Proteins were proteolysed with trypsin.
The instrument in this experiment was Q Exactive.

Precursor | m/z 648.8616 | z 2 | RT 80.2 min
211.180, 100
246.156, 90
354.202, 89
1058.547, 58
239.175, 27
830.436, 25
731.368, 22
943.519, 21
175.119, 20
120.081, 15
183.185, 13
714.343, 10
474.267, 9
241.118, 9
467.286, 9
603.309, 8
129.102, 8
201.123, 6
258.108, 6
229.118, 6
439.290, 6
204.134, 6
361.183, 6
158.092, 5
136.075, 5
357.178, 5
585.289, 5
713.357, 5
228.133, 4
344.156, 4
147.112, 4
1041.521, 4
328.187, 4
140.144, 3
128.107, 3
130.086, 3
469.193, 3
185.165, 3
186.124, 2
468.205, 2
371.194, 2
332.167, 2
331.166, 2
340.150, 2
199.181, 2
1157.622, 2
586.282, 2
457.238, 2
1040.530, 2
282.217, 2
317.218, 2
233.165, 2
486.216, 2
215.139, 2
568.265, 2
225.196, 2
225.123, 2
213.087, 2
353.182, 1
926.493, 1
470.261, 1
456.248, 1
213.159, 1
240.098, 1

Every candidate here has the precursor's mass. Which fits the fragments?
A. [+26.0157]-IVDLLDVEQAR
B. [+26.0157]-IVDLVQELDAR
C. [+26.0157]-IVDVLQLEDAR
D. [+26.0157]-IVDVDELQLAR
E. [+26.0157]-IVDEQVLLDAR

B fits best.

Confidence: 0.85
Assigned peaks:
y(1)-NH3 158.092
y(1) 175.119
internal LV-CO 185.165
internal DL-CO 201.123
a(2) 211.180
internal LV 213.159
internal VQ 228.133
internal DL 229.118
b(2) 239.175
internal QE-H2O 240.098
y(2) 246.156
internal QE 258.108
internal VDL 328.187
y(3)-NH3 344.156
internal QEL-H2O 353.182
b(3) 354.202
internal VQE 357.178
y(3) 361.183
internal QEL 371.194
a(4) 439.290
internal DLVQ 456.248
y(4)-NH3 457.238
b(4) 467.286
internal LVQE 470.261
y(4) 474.267
internal QELD 486.216
y(5)-NH3 586.282
y(5) 603.309
y(6)-H2O 713.357
y(6)-NH3 714.343
y(6) 731.368
y(7) 830.436
y(8)-NH3 926.493
y(8) 943.519
y(9)-H2O 1040.530
y(9)-NH3 1041.521
y(9) 1058.547
y(10) 1157.622